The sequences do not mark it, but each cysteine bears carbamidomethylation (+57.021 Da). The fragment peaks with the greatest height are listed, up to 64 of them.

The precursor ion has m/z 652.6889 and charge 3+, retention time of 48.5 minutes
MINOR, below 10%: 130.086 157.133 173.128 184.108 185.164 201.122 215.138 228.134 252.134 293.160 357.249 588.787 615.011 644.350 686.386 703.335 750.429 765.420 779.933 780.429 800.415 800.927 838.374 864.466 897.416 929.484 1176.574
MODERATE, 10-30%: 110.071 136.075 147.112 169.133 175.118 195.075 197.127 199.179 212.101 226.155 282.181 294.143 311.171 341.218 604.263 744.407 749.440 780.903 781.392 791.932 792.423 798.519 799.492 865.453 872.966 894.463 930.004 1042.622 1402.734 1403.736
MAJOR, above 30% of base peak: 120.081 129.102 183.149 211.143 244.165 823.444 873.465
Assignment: NPVSASRSDPFTLNLLPK
Probability: 0.99
Mods: none; Precursor mass error: -1.4 ppm; Explained intensity: 49%; Bond coverage: 9 of 17; Neutral mass: 1955.045 Da
Fragment annotation: 244.17: y2+, 129.10: y1-H2O+, 120.08: immonium F, 823.44: y15++, 294.14: b3-NH3+, 311.17: b3+, 147.11: y1+, 226.16: y2-H2O+, 781.39: b8-H2O+, 744.41: y13++, 1042.62: y9+, 212.10: b2+, 341.22: internal LNL, 872.97: y16++, 798.52: y7+, 195.08: b2-NH3+, 184.11: a2+, 293.16: b3-H2O+, 897.42: b9-NH3+, 357.25: y3+, 800.42: b15++, 780.43: y14++ 13C, 130.09: y1-NH3+, 686.39: internal PFTLNL, 779.93: y14++, 864.47: y16-NH3++

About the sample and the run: Recorded for this sample: run type: standard. Fragmentation mode: HCD. No biological sample was used; the peptides were synthesised.